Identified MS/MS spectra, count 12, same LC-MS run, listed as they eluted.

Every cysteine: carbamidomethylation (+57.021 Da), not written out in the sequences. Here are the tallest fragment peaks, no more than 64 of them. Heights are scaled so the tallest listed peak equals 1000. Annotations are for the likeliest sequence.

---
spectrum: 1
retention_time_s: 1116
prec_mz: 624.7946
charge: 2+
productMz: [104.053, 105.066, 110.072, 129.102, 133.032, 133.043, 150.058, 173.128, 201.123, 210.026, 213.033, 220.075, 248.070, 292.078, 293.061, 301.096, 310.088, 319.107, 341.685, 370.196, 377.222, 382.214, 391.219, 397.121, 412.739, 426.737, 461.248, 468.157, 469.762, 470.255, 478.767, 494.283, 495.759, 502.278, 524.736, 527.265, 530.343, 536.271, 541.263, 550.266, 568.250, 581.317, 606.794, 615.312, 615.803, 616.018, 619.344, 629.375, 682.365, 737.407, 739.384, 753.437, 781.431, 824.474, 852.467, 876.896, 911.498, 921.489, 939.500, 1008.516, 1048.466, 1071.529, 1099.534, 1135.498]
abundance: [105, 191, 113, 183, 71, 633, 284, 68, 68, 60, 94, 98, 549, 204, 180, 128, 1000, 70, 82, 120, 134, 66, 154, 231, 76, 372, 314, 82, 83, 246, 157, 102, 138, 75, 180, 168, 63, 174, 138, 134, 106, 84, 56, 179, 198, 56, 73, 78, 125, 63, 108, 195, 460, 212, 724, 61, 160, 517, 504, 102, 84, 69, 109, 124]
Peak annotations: 104.05: Imm-M; 110.07: Imm-H; 133.04: Imm-C(cam); 150.06: y1; 173.13: a2; 201.12: b2; 220.08: internal SC-28; 248.07: internal SC; 292.08: y2-18; 301.10: internal ASC-18; 310.09: y2; 319.11: internal ASC; 341.69: b6^2; 382.21: b7-18^2; 391.22: b7^2; 397.12: y3; 426.74: b8^2; 461.25: b9-18^2; 468.16: y4; 470.26: b9^2; 494.28: b4; 524.74: y9^2; 541.26: b10-18^2; 550.27: b10^2; 568.25: y10^2; 581.32: b5; 682.37: b6; 753.44: a7; 781.43: b7; 824.47: a8; 852.47: b8; 921.49: b9-18; 939.50: b9; 1048.47: y9; 1071.53: a10; 1099.53: b10; 1135.50: y10
Peptide: ISHRSTVASCM
Reliability: confident, 99%
Next best: none found
Order not fixed by the main ion series: H3-R4

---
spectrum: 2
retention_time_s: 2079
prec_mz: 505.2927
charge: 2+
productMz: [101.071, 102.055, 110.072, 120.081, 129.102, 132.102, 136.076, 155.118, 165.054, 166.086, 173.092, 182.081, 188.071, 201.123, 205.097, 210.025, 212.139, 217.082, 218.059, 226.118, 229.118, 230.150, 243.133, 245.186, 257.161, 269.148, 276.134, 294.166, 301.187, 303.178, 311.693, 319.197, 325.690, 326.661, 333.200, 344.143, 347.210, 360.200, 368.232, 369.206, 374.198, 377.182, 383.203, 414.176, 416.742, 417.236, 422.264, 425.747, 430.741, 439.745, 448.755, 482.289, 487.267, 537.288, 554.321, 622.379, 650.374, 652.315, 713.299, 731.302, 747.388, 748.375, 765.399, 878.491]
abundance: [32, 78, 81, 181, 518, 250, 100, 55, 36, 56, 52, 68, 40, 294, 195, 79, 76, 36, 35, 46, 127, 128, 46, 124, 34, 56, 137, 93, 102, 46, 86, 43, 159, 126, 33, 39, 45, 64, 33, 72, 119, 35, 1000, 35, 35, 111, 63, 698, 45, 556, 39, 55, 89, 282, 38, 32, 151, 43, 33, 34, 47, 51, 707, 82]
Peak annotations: 110.07: Imm-H; 132.10: y1; 201.12: internal DI-28; 229.12: internal DI; 245.19: y2; 269.15: b4^2; 294.17: b2; 325.69: b5^2; 344.14: internal DID; 374.20: b6-18^2; 383.20: b6^2; 422.26: b3; 430.74: b7-18^2; 439.75: b7^2; 537.29: b4; 622.38: a5; 650.37: b5; 747.39: b6-18; 748.38: b6-17; 765.40: b6; 878.49: b7
Peptide: RHKDIDIL
Reliability: confident, 99%
Next best: none found
Order not fixed by the main ion series: R1-H2

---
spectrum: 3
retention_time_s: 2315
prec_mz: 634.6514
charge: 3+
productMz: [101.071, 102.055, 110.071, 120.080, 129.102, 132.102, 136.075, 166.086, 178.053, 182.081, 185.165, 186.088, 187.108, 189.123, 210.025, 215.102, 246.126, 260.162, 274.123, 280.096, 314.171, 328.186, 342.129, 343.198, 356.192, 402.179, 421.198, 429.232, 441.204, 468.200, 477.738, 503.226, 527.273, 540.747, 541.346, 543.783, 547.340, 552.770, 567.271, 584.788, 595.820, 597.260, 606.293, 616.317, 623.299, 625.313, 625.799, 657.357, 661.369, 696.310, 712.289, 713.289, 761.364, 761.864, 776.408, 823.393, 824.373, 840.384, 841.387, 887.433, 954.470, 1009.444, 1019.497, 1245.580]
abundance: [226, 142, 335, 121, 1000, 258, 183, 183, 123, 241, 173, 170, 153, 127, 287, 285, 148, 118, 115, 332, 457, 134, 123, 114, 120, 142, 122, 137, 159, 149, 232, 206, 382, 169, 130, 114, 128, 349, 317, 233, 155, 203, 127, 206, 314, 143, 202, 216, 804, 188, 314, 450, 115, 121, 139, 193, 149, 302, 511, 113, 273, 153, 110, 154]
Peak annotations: 101.07: Imm-Q; 102.06: Imm-E; 120.08: b2-18^2; 547.34: y4; 623.30: y10^2; 657.36: b6; 776.41: y6; 823.39: y14^2; 887.43: y15^2; 1019.50: y8; 1245.58: y10
Peptide: KQGIETPEDQNDLRKM
Reliability: fairly confident, 90%
Next best: none found
Order not fixed by the main ion series: G3-T6, P7-E8, D9-Q10, N11-D12, L13-M16

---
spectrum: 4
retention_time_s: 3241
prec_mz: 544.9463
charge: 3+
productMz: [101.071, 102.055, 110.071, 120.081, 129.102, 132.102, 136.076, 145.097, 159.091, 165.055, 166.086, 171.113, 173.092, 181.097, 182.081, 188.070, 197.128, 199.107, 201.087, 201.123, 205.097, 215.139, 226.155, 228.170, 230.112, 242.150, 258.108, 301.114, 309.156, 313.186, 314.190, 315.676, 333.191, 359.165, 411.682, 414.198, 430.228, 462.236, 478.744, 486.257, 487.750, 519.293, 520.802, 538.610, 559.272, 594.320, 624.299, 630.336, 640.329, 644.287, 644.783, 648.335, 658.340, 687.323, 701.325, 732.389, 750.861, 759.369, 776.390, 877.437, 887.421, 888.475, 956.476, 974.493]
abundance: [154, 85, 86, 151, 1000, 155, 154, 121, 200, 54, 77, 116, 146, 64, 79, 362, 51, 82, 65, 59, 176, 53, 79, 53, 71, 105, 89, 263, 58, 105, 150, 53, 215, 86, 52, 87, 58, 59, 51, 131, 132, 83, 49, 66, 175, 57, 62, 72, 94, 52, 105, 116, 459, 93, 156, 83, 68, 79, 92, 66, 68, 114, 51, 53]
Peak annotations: 101.07: Imm-Q; 102.06: Imm-E; 145.10: a2; 159.09: Imm-W; 173.09: b2; 205.10: y1; 333.19: y2; 430.23: b4; 478.74: y8-18^2; 486.26: internal KEEV; 487.75: y8^2; 519.29: y4; 538.61: precursor-18^3; 559.27: b5; 640.33: b6-18; 648.34: y5; 658.34: b6; 759.37: y6-17; 776.39: y6; 877.44: y7; 956.48: y8-18; 974.49: y8
Peptide: TAKEEVPTQESVKW as its M+1 isotope
Reliability: confident, 99%
Next best: none found
Order not fixed by the main ion series: T1-A2, K3-E4, S11-V12

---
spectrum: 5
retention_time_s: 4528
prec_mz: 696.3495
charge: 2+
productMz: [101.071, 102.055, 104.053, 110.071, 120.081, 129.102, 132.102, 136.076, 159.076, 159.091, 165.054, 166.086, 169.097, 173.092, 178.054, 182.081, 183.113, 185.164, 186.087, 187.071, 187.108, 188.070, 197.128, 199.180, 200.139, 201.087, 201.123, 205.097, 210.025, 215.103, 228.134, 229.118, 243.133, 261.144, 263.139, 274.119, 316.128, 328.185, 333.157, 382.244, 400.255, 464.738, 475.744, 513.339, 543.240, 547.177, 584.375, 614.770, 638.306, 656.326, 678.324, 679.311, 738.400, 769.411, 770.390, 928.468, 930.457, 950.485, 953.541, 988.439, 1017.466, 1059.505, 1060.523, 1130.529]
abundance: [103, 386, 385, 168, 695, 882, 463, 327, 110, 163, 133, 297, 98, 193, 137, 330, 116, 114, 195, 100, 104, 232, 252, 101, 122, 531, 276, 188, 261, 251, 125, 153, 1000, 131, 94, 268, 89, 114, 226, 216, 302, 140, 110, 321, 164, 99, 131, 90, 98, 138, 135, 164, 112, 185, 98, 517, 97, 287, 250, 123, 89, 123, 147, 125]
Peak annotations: 102.06: Imm-E; 104.05: Imm-M; 132.10: y1; 159.08: b2; 243.13: y2-18; 261.14: y2; 382.24: b4-18; 400.26: b4; 464.74: b9^2; 513.34: b5; 584.38: b6; 928.47: b9; 1059.51: b10
Peptide: SAKLIANDDMAEL as its M+1 isotope
Reliability: confident, 99%
Next best: none found
Order not fixed by the main ion series: S1-A2, K3-L4, N7-D9

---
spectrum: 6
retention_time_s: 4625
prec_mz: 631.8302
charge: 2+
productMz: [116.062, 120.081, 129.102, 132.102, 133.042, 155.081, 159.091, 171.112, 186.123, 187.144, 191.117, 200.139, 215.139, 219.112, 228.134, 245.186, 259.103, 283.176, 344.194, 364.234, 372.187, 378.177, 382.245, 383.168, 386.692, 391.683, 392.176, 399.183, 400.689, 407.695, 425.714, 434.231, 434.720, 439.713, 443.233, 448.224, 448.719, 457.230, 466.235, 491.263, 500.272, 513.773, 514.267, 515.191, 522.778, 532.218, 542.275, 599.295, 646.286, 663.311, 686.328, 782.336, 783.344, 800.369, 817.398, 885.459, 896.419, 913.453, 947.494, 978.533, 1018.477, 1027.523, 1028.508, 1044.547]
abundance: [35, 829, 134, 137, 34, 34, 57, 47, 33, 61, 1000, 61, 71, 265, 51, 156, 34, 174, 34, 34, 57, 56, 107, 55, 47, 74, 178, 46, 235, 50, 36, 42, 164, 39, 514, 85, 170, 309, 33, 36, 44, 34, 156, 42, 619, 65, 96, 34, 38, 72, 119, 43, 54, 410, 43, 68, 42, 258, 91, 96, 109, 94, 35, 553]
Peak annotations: 120.08: Imm-F; 132.10: y1; 133.04: Imm-C(cam); 155.08: internal PG; 186.12: internal GK; 191.12: a2; 200.14: internal NL-28; 219.11: b2; 228.13: internal NL; 245.19: y2; 259.10: internal GSN; 283.18: internal PGK; 372.19: internal GSNL; 382.25: internal PGKV; 400.69: b8-17^2; 513.77: y10-18^2; 514.27: y10-17^2; 522.78: y10^2; 542.28: internal PGKVC; 599.30: internal PGKVCG; 646.29: y6-17; 663.31: y6; 800.37: b8-17; 817.40: b8; 947.49: y9; 1018.48: b10; 1027.52: y10-17; 1044.55: y10
Peptide: AFPGKVCGSNLL
Reliability: confident, 99%
Next best: none found
Order not fixed by the main ion series: A1-F2, G4-V6, C7-G8, S9-N10

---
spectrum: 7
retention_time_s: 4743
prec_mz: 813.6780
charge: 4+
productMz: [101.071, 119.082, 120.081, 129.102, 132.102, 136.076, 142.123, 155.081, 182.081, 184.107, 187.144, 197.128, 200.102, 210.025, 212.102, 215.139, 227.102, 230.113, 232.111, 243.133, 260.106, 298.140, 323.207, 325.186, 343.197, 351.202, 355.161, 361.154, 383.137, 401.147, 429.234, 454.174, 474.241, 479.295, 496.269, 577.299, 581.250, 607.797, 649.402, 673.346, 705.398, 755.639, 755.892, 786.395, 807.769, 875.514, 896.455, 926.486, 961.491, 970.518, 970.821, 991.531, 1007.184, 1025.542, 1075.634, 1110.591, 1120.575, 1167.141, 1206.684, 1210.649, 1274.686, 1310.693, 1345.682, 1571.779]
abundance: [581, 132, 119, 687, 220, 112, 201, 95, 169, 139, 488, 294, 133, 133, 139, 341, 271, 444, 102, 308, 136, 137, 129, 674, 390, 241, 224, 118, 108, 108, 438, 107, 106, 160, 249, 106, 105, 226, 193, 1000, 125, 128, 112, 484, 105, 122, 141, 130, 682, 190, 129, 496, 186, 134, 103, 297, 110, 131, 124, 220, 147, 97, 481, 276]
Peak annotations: 101.07: Imm-Q; 132.10: y1; 155.08: internal PG; 187.14: a2; 197.13: b2-18; 200.10: internal AQ; 212.10: internal TQ-18; 215.14: b2; 227.10: internal PE; 230.11: internal TQ; 232.11: internal QM-28; 243.13: y2-18; 260.11: internal QM; 298.14: internal AEP; 325.19: b3-18; 343.20: b3; 351.20: internal PGPV; 355.16: internal EPGA; 361.15: internal TQM; 429.23: y4; 474.24: b4; 496.27: y9^2; 577.30: internal PGPVPE; 673.35: y13^2; 786.40: y15^2; 926.49: y28^3; 961.49: y19^2; 991.53: y9; 1025.54: y20^2; 1110.59: y22^2; 1120.58: y10; 1167.14: y23^2; 1210.65: y24^2; 1274.69: y25^2; 1345.68: y13; 1571.78: y15
Peptide: ITQMGTAQSIGLKPGPVPEPGAEPHRATPAEL as its M+1 isotope
Reliability: fairly confident, 90%
Next best: none found
Order not fixed by the main ion series: I1-T2, G5-A7, G11-L12, P14-V17, P18-E19, P20-A22, P24-T28, P29-E31

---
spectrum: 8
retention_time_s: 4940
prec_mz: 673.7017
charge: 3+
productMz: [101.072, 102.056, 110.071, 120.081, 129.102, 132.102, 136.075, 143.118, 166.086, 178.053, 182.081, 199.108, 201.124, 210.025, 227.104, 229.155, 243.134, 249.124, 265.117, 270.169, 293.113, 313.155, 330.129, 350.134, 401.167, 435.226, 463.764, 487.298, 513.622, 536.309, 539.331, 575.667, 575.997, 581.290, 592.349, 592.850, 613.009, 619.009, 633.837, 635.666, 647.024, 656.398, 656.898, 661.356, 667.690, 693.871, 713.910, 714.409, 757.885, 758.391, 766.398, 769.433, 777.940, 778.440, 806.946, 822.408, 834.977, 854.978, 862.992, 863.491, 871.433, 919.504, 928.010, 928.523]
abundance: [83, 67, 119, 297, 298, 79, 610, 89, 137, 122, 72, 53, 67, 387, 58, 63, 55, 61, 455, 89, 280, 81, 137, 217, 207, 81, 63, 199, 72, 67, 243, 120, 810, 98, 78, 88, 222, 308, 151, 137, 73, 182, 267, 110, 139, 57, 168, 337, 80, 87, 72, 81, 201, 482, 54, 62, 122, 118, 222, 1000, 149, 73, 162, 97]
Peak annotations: 101.07: Imm-Q; 102.06: Imm-E; 132.10: y1; 136.08: Imm-Y; 265.12: a2; 293.11: b2; 350.13: b3; 487.30: y5; 575.67: y16^3; 576.00: y16^3+i; 592.35: y11^2; 592.85: y11^2+i; 656.40: y12^2; 656.90: y12^2+i; 713.91: y13^2; 714.41: y13^2+i; 769.43: y14-17^2; 777.94: y14^2; 778.44: y14^2+i; 862.99: y16^2; 863.49: y16^2+i
Peptide: YEGLQDKLAQIRDARGAL as its M+2 isotope
Reliability: fairly confident, 85%
Next best: YEGLQ[Deamidated]DKLAQIRDARGAL as its M+1 isotope, doubtful, 5%
Either deamidation, or the instrument picked a heavier isotope.
Order not fixed by the main ion series: Y1-E2, L8-D13, A14-A17

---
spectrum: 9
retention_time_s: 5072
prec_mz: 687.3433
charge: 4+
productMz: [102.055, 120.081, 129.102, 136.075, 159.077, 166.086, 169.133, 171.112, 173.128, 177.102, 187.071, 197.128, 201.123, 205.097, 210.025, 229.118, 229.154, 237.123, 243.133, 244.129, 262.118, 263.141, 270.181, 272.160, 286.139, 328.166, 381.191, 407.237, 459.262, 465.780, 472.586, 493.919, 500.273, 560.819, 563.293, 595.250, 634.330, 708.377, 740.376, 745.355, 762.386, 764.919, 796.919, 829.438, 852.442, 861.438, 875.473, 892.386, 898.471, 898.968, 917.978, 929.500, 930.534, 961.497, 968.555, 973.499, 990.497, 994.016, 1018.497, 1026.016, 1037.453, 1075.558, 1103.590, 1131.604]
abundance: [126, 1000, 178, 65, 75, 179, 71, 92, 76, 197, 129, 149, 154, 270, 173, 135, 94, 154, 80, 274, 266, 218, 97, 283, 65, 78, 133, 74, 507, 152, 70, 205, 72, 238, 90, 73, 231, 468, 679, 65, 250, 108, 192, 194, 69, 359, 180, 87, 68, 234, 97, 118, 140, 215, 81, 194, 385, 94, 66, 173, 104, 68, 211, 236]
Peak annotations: 102.06: Imm-E; 120.08: Imm-F; 166.09: y1; 177.10: a2; 205.10: b2; 262.12: b3; 286.14: internal GEV; 493.92: y12^3; 560.82: y9^2; 595.25: b6; 708.38: y12-64^2; 740.38: y12^2; 764.92: y13-64^2; 796.92: y13^2; 829.44: y14-64^2; 852.44: y14-18^2; 861.44: y14^2; 892.39: b9-18; 917.98: y15^2; 929.50: y16-64^2; 961.50: y16^2; 994.02: y17-64^2; 1026.02: y17^2; 1075.56: y18^2
Peptide: FGGFGEVESIELPM[Oxidation]DNKTNKRRGF as its M+2 isotope
Reliability: fairly confident, 90%
Next best: none found
Order not fixed by the main ion series: F1-G2, F4-E6, P13-D15, N16-G23

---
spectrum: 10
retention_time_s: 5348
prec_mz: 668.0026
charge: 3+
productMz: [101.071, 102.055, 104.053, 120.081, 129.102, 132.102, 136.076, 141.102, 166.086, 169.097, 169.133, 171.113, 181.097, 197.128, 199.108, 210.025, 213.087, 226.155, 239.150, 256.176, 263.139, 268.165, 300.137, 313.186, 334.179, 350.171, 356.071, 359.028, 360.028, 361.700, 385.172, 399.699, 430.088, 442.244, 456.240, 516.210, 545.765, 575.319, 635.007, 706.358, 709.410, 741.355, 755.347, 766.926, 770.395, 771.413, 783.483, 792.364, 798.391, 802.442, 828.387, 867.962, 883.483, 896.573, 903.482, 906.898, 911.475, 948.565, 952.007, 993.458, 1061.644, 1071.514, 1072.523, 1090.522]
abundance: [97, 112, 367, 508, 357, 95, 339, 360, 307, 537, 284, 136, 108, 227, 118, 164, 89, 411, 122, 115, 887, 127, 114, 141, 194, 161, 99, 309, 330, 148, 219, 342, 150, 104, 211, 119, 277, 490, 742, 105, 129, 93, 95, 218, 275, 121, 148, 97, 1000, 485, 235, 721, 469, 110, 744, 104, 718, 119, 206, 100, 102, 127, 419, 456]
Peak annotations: 101.07: Imm-Q; 102.06: Imm-E; 104.05: Imm-M; 120.08: b2-17^2; 166.09: y1; 239.15: b2-17; 256.18: b2; 263.14: y2; 313.19: internal PKS; 334.18: b6^2; 350.17: y3; 385.17: internal PTAD; 399.70: b7^2; 456.24: b8^2; 516.21: internal PTADM; 545.77: y10^2; 575.32: y5; 706.36: y6; 770.40: a7; 798.39: b7; 883.48: a8; 911.48: b8; 1090.52: y10
Peptide: VRPGEQMIPTADMPKSPF as its M+1 isotope
Reliability: confident, 99%
Next best: none found
Order not fixed by the main ion series: V1-R2, P3-Q6, P9-D12, P14-K15

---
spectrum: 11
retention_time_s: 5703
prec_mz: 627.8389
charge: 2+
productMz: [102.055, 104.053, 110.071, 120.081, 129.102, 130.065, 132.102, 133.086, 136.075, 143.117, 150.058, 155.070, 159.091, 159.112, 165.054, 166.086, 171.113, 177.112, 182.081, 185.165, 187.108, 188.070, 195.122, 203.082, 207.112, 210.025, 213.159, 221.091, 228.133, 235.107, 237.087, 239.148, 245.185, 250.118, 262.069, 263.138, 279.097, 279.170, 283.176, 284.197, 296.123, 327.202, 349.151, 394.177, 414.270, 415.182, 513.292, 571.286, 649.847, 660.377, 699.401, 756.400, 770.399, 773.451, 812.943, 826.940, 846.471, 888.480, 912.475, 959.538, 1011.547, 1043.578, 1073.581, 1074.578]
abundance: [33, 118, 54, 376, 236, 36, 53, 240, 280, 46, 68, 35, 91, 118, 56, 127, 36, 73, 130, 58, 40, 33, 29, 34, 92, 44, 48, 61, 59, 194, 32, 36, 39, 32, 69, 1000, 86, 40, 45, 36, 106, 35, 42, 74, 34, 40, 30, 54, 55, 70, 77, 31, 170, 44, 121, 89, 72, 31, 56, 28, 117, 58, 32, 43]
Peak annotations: 120.08: Imm-F; 136.08: Imm-Y; 159.11: a2; 182.08: y1; 187.11: b2; 279.10: y2-17; 296.12: y2; 414.27: b4; 699.40: b7; 846.47: b8
Peptide: SVKVGIDFLNY
Reliability: confident, 98%
Next best: none found
Order not fixed by the main ion series: S1-V2, K3-V4, G5-D7

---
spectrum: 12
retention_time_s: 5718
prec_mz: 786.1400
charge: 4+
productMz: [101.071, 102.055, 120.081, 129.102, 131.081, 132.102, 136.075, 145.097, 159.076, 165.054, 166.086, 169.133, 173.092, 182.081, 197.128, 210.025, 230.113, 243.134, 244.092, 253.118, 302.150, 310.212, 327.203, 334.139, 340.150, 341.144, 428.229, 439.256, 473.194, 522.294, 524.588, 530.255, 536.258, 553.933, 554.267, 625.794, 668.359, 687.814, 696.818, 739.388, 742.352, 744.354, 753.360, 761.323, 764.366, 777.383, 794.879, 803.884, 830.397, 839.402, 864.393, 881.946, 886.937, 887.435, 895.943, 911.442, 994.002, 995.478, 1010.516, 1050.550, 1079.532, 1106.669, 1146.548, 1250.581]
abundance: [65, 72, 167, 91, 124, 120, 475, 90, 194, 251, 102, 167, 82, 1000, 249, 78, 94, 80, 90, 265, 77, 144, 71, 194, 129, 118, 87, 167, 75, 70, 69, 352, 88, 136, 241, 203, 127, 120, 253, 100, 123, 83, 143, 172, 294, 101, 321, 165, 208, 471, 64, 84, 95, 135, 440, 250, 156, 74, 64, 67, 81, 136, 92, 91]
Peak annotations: 101.07: Imm-Q; 102.06: a1; 120.08: Imm-F; 131.08: internal SA-28; 136.08: Imm-Y; 145.10: internal TA-28; 159.08: internal SA; 169.13: internal PV-28; 173.09: internal TA; 182.08: y1; 197.13: internal PV; 230.11: internal TQ; 243.13: internal IE; 244.09: internal AGD; 253.12: y2; 310.21: internal LPV; 334.14: internal DAF; 340.15: y3; 439.26: internal PVIE; 536.26: b16^3; 668.36: internal PVIETQ; 687.81: b14-18^2; 696.82: b14^2; 744.35: b15-18^2; 753.36: b15^2; 794.88: b16-18^2; 803.88: b16^2; 830.40: b17-18^2; 839.40: b17^2; 886.94: b18-18^2; 887.44: b18-17^2; 895.94: b18^2; 994.00: b20^2; 1050.55: b21^2
Peptide: ERAAKMNDAFGGGSLTALPVIETQAGDVSAY as its M+2 isotope
Reliability: fairly confident, 90%
Next best: none found
Order not fixed by the main ion series: E1-S14, P19-V20, E22-V28

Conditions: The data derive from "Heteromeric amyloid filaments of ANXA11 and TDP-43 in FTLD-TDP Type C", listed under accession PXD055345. Taxon: Homo sapiens. Recorded for this sample: material: prefrontal cortex, sarkosyl-insoluble filament extract; clinical group: FTLD-TDP type C; extract: sarkosyl-insoluble, chymotrypsin digest; fraction: 1. Protease used: chymotrypsin. Instrument: Q Exactive Plus (fragmentation by HCD).